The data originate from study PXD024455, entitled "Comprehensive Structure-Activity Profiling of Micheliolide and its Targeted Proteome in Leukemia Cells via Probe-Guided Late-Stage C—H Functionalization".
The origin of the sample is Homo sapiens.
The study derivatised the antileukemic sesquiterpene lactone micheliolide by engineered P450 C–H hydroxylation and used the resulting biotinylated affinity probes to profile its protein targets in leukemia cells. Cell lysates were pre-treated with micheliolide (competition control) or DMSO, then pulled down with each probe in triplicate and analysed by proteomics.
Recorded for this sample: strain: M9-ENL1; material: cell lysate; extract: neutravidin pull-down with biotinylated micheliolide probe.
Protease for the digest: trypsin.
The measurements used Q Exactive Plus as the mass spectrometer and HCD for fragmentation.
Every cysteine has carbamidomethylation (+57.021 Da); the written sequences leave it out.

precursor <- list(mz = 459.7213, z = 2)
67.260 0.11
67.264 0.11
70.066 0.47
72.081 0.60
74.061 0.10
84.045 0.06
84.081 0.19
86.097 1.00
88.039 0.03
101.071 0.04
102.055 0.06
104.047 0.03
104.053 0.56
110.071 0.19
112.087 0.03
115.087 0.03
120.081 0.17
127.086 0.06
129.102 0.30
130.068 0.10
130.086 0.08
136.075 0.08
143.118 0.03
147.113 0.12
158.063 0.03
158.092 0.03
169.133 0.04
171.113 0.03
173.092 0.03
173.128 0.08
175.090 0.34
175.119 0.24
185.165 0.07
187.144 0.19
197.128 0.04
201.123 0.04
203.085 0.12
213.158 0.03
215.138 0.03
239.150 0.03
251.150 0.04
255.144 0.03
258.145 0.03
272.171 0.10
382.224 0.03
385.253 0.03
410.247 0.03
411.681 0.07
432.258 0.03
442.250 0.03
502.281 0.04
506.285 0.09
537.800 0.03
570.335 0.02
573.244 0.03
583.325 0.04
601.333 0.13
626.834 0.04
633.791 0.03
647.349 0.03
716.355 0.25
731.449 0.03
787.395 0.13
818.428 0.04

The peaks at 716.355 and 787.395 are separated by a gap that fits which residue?
The interval measures 71.040 and matches alanine (A), residue mass 71.037.

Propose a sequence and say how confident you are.
MADSEIPR
How sure: 99%

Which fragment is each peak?
70.066 Imm-P, 84.045 Imm-E-H2O, 86.097 Imm-L/I, 88.039 Imm-D, 102.055 Imm-E, 104.053 Imm-M, 112.087 Imm-R-NH3, 158.092 y(1)-NH3, 175.090 a(2), 175.119 y(1), 203.085 b(2), 255.144 y(2)-NH3, 272.171 y(2), 385.253 y(3), 583.325 y(5)-H2O, 601.333 y(5), 716.355 y(6), 787.395 y(7)

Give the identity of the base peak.
Identity of m/z 86.097: Imm-L/I - the immonium ion of leucine or isoleucine.

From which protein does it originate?
Symplekin (SYMPK, Q92797), residues 198 to 205.

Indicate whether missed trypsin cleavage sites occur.
There are none.